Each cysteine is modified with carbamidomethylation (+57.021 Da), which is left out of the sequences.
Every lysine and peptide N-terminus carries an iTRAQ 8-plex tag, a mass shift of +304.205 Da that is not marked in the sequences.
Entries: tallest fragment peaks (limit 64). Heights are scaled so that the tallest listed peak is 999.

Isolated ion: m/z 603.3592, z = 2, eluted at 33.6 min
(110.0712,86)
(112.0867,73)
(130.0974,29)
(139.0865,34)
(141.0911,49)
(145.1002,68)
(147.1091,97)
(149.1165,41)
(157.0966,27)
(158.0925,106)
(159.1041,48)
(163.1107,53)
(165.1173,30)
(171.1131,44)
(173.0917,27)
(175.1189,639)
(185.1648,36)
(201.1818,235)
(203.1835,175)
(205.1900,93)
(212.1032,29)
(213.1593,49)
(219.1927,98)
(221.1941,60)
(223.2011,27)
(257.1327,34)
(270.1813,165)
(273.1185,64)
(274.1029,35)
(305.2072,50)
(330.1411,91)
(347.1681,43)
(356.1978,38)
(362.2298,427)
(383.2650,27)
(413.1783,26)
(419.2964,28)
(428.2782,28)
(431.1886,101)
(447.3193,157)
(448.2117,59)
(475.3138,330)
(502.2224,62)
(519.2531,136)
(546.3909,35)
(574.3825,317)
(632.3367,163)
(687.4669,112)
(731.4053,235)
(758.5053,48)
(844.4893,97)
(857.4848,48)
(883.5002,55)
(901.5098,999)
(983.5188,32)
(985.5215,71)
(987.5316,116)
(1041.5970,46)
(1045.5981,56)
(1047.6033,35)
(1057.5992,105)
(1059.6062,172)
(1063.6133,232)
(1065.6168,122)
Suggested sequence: GIVIATGDR (0.99)
Molecular formula: C45[13C]7H92N15[15N]O16; Precursor mass error: -3.6 ppm; Matched intensity: 47%; Bonds covered: 7 of 8; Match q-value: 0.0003; Measured neutral mass: 1204.704 Da; Order not shown by the fragments: G7-D8
Fragment annotation:
(110.0712,86) ?
(112.0867,73) Imm-R-NH3
(130.0974,29) ?
(139.0865,34) ?
(141.0911,49) ?
(145.1002,68) ?
(147.1091,97) ?
(149.1165,41) ?
(157.0966,27) ?
(158.0925,106) y1-NH3
(159.1041,48) ?
(163.1107,53) ?
(165.1173,30) ?
(171.1131,44) ?
(173.0917,27) internal AT
(175.1189,639) y1
(185.1648,36) internal IV-CO
(201.1818,235) ?
(203.1835,175) ?
(205.1900,93) ?
(212.1032,29) ?
(213.1593,49) internal IV
(219.1927,98) ?
(221.1941,60) ?
(223.2011,27) ?
(257.1327,34) ?
(270.1813,165) ?
(273.1185,64) y2-NH3
(274.1029,35) internal TGD
(305.2072,50) ?
(330.1411,91) y3-NH3
(347.1681,43) y3
(356.1978,38) ?
(362.2298,427) b1
(383.2650,27) ?
(413.1783,26) ?
(419.2964,28) ?
(428.2782,28) ?
(431.1886,101) y4-NH3
(447.3193,157) a2
(448.2117,59) y4
(475.3138,330) b2
(502.2224,62) y5-NH3
(519.2531,136) y5
(546.3909,35) a3
(574.3825,317) b3
(632.3367,163) y6
(687.4669,112) b4
(731.4053,235) y7
(758.5053,48) b5
(844.4893,97) y8
(857.4848,48) ?
(883.5002,55) ?
(901.5098,999) ?
(983.5188,32) ?
(985.5215,71) ?
(987.5316,116) ?
(1041.5970,46) ?
(1045.5981,56) ?
(1047.6033,35) ?
(1057.5992,105) ?
(1059.6062,172) ?
(1063.6133,232) ?
(1065.6168,122) ?

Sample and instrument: The biological material was derived from Capra hircus. Sample conditions: strain: Anhui white goat; material: ovary; itraq mix: prepubertal and pubertal ovaries. Proteins were proteolysed with trypsin. MS instrument: Q Exactive HF.